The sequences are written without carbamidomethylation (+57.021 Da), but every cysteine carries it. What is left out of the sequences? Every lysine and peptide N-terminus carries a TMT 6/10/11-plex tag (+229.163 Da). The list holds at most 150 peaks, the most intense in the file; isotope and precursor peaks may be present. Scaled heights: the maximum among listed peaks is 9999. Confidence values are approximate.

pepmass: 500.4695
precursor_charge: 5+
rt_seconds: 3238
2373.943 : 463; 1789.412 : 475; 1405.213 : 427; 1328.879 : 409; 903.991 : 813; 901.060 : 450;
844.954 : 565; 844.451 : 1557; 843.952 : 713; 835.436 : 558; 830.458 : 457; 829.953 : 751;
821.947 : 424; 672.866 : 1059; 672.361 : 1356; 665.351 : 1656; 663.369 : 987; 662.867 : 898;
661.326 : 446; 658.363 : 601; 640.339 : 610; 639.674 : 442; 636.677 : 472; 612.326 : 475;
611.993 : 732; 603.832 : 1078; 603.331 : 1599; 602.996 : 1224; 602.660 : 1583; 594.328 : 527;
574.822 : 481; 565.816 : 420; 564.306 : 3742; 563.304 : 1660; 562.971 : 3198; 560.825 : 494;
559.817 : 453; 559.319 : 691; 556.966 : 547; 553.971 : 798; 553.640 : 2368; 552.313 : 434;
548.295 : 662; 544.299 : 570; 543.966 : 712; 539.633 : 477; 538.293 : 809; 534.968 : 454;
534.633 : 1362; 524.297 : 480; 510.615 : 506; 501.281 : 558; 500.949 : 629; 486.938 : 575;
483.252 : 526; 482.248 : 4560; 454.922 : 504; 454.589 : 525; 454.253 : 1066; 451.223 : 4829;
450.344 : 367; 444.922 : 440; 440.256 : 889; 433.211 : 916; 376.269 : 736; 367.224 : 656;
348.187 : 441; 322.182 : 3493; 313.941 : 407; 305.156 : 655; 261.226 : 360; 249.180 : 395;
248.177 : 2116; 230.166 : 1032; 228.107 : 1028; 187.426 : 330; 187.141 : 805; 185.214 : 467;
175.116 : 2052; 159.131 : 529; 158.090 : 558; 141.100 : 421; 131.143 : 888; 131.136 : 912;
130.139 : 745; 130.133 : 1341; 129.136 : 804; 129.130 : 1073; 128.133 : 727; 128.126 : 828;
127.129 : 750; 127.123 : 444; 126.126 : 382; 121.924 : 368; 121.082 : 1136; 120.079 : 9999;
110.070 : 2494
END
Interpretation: HDGRLVARPEPATGFTLEFR
Estimated probability: 99%
Mods: only the fixed ones
Elemental formula: C109[13C]4H177N32[15N]O31
Bond coverage: 11 of 19
Observed mass: 2497.311 Da
Ions assigned: 110.07: imm H | 120.08: imm F | 121.08: imm F 13C | 126.13: reporter | 127.12: reporter | 127.13: reporter | 128.13: reporter | 128.13: reporter | 129.13: reporter | 129.14: reporter | 130.13: reporter | 130.14: reporter | 131.14: reporter | 131.14: reporter | 158.09: y1-NH3 | 175.12: y1 | 230.17: tag ion | 305.16: y2-NH3 | 322.18: y2 | 348.19: b4++ | 367.22: b1 | 433.21: y3-H2O | 451.22: y3 | 454.25: b10+++ | 454.59: b10+++ 13C | 454.92: b10+++ 13C2 | 482.25: b2 | 483.25: b2 13C | 543.97: b13+++ | 544.30: b13+++ 13C | 559.32: b8-NH3++ | 559.82: b8-NH3++ 13C | 562.97: b14+++ | 563.30: b14+++ 13C | 564.31: y4 | 611.99: b15+++ | 612.33: b15+++ 13C | 665.35: y5 | 672.36: b10-NH3++ | 672.87: b10-NH3++ 13C | 835.44: b14-NH3++ | 843.95: b14++

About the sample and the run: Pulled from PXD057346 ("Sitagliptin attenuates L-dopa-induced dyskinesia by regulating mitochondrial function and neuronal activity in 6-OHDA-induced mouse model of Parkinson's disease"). Material from Mus musculus was analysed. Sample details: run type: fraction series; material: striatum; mixed conditions: vehicle + L-dopa and sitagliptin + L-dopa; fraction: fraction 03. The protein sample was treated with trypsin for digestion. The instrument in this experiment was Orbitrap Exploris 240; ions were fragmented by HCD.